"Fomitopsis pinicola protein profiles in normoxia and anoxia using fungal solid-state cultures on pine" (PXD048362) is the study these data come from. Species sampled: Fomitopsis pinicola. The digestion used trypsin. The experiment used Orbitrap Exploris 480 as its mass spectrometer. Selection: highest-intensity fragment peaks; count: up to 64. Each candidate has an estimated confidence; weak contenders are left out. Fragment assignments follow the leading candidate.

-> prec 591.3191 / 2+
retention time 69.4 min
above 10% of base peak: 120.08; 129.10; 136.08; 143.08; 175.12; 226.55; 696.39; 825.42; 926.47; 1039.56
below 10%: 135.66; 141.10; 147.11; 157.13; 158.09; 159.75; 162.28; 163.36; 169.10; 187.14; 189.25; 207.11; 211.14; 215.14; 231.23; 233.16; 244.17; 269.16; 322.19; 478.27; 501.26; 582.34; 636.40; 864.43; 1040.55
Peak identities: 175.12 y1; 322.19 y2; 582.34 y4; 696.39 y5; 825.42 y6; 926.47 y7; 1039.56 y8; 143.08 b2; 158.09 y1-NH3; 187.14 int IT-CO; 215.14 int IT; 120.08 imm F
Proposed sequence: AAITENFIFR (almost certain)
Modifications: none; Molecular formula: C55H84N14O15; Precursor mass error: -0.3 ppm; Intensity explained: 46%; From protein: cAMP-dependent protein kinase regulatory subunit (FOMPIDRAFT_1015072, S8FX12); Protein positions: 215-224; Neutral mass: 1180.624 Da